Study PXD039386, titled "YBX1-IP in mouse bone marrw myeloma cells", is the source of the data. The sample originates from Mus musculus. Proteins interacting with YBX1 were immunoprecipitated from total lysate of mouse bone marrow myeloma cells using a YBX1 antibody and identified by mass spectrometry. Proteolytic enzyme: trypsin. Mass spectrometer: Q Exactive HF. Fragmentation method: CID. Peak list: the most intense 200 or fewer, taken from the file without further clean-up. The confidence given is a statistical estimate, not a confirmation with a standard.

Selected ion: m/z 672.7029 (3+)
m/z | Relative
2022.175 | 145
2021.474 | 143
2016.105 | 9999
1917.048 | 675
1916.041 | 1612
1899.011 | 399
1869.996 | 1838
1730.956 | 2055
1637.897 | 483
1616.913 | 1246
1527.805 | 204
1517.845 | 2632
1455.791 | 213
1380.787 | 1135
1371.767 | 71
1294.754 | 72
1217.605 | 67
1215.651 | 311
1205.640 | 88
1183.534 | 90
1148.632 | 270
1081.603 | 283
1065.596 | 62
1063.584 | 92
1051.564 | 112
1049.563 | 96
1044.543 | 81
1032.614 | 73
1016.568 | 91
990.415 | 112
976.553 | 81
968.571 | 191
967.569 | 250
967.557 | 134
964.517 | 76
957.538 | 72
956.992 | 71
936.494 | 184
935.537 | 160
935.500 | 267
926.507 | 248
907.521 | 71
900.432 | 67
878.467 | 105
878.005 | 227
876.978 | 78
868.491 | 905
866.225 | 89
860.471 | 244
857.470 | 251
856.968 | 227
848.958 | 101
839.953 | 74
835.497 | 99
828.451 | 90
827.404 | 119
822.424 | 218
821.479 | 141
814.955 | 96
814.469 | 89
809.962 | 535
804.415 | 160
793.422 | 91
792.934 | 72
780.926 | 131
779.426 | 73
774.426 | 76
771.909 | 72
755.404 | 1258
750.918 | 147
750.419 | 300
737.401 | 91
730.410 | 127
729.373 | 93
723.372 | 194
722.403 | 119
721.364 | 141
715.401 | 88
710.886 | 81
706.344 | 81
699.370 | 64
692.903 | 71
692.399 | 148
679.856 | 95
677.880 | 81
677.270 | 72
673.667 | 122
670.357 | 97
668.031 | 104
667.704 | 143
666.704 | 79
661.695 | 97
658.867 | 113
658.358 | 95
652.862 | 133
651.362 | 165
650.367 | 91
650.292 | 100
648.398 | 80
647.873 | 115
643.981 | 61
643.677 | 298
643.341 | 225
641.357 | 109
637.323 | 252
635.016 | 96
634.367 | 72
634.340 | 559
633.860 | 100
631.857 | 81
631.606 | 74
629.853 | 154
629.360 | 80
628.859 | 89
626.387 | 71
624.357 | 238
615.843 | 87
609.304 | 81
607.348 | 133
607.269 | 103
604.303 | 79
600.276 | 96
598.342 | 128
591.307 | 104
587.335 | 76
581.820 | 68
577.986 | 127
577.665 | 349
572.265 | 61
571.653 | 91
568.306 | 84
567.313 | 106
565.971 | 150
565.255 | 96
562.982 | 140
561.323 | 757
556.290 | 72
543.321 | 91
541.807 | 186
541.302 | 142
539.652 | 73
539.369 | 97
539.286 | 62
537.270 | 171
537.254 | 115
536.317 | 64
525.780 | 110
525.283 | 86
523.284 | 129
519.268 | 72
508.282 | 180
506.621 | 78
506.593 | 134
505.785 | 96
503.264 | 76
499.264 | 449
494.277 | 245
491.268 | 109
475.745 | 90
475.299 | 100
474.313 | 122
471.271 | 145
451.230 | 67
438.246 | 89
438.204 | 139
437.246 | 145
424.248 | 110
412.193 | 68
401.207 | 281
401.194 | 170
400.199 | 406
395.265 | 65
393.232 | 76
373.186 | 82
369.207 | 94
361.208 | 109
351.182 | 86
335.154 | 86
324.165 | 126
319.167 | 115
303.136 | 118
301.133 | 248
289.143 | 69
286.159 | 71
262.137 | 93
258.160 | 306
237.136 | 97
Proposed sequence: VWNVHSVLNVLH(+57.02)SLVDK
Confidence in the match: highly likely, 90%
Alternatives: none in contention
Mods: carbamidomethylation on H12; Formula: C92H146N26O25; Error: -4.1 ppm; Matched intensity: 60%; Bond coverage: 14 of 16; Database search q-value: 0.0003; Protein: Eukaryotic translation initiation factor 3 subunit L (Eif3l, Q8QZY1); Protein positions: 221-237; Observed mass: 2015.087 Da; Order taken from the database: V1-W2, S6-V7
Peaks accounted for:
262.14,y2
361.21,y3
561.32,y5
755.40,y6
868.49,y7
967.56,y8
1081.60,y9
541.30,y9^2
1380.79,y12
1517.85,y13
1616.91,y14
1730.96,y15
286.16,b2
400.20,b3
499.26,b4
822.42,b7
935.50,b8
1049.56,b9
525.28,b9^2
1148.63,b10
1455.79,b12
771.91,b13^2
828.45,b14^2
1870.00,b16
543.32,y5-18
737.40,y6-18
369.21,y6-18^2
1063.58,y9-18
750.42,y13-18^2
856.97,y15-18^2
1899.01,y16-18
804.42,b7-18
1637.90,b14-18
926.51,b16-18^2
258.16,a2
471.27,a4
907.52,a8
666.70,p-18^3
2016.11,p
237.14,internal VH
324.17,internal VHS
494.28,internal VLH(+57.02)S
537.25,internal WNVH
525.78,b9^2 iso1
541.81,y9^2 iso1
750.92,y13-18^2 iso1
857.47,y15-18^2 iso1